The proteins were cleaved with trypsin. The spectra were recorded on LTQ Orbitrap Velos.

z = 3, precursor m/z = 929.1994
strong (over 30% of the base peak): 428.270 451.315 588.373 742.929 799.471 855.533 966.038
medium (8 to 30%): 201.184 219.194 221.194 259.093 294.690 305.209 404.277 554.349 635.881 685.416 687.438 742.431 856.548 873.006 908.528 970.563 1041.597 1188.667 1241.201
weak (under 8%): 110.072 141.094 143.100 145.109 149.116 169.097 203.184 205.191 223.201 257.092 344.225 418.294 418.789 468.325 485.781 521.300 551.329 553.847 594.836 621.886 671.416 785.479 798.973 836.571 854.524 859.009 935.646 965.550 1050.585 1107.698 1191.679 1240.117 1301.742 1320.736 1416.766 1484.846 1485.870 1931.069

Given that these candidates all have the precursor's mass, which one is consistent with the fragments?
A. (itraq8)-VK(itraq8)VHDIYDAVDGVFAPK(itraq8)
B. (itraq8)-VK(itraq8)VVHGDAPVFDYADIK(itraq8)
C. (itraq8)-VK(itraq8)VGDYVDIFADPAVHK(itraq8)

Candidate C. A count of matched b and y ions gives 7 for A, 7 for B and 32 for C.

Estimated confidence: 99%
Peak labels: 110.072 immonium H | 169.097 PA internal | 294.690 y2++ | 305.209 whole tag | 344.225 y3++ | 404.277 b1 | 418.789 b2++ | 428.270 y5++ | 451.315 y1 | 468.325 b3++ | 485.781 y6++ | 521.300 y7++ | 554.349 b5++ | 588.373 y2 | 594.836 y8++ | 635.881 b6++ | 685.416 b7++ | 687.438 y3 | 742.929 b8++ | 799.471 b9++ | 836.571 b2 | 855.533 y5 | 873.006 b10++ | 908.528 b11++ | 935.646 b3 | 966.038 b12++ | 970.563 y6 | 1041.597 y7 | 1107.698 b5 | 1188.667 y8 | 1191.679 y16++ | 1301.742 y9 | 1416.766 y10 | 1484.846 b8 | 1931.069 b12